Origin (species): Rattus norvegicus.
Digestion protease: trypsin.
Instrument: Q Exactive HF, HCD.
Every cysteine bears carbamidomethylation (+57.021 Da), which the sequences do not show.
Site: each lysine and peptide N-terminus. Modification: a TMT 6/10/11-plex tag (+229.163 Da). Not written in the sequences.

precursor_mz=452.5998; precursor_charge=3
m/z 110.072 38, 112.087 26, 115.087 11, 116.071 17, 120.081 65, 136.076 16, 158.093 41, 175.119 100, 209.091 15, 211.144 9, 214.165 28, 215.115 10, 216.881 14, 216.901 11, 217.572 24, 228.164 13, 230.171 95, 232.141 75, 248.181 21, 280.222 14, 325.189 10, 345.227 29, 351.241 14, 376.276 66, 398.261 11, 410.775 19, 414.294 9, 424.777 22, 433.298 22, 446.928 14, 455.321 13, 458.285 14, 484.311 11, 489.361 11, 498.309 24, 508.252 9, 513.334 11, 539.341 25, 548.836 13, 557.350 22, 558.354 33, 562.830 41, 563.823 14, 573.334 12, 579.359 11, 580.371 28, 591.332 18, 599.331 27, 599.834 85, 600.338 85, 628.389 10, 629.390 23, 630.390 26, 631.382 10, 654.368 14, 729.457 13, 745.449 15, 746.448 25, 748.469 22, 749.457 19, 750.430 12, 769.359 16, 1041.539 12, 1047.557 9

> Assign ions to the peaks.
ion	m/z
y1 +R	175.119
y2 +G	232.141
y4 +FE	508.252
y6 +NF	769.359
b2^2+ +KN	351.241
b3^2+ +F	424.777
b4^2+ +F	498.309
b5^2+ +E	562.830
y1-NH3	158.093
y2-NH3	215.115
precursor-NH3^3+	446.928
imm R-NH3	112.087
imm F	120.081
intact tag	230.171

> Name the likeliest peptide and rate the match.
KNFFEGR
Posterior probability: 99%

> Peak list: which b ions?
b2, b3, b4 and b5.

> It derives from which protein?
Paternally-expressed gene 3 protein (Peg3, A0A8I5Y6D0), residues 687 to 693.

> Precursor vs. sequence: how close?
Referenced to the computed m/z of 452.5994, the error is +0.9 ppm.

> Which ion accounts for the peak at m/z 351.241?
Assignment for m/z 351.241: b2^2+, i.e. the first 2 residues (KN), charge 2+.